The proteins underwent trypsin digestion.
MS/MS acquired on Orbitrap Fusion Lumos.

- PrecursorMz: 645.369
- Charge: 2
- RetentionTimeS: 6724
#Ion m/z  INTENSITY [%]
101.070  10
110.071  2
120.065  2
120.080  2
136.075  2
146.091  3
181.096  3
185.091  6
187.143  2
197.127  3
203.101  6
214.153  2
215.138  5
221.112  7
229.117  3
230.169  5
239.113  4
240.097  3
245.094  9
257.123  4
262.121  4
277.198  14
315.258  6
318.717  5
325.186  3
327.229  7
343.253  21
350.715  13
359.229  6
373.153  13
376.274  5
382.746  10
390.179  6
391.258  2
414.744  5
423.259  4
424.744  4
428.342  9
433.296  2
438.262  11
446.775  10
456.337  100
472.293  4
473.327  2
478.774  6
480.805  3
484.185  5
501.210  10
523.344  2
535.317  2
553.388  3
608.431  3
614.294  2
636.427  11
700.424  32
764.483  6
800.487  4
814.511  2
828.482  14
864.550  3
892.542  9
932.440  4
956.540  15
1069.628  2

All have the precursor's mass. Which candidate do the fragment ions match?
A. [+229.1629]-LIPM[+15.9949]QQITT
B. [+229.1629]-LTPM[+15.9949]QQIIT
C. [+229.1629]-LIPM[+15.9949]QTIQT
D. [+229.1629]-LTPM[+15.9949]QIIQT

A

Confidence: very strong, 99%
Fragment ions: 456.337 [b2], 700.424 [b4], 343.253 [b1], 956.540 [b6], 828.482 [b5], 373.153 [internal PM[+15.9949]Q], 636.427 [b4-CH4SO], 501.210 [internal PM[+15.9949]QQ], 101.070 [immonium Q], 245.094 [internal PM[+15.9949]], 892.542 [b6-CH4SO], 428.342 [a2], 221.112 [y2], 764.483 [b5-CH4SO], 203.101 [y2-H2O], 315.258 [a1], 230.169 [tag ion], 215.138 [internal IT], 257.123 [internal QQ], 800.487 [a5], 553.388 [b3], 197.127 [internal IT-H2O], 614.294 [internal PM[+15.9949]QQI], 120.065 [y1], 187.143 [internal IT-CO], 1069.628 [b7]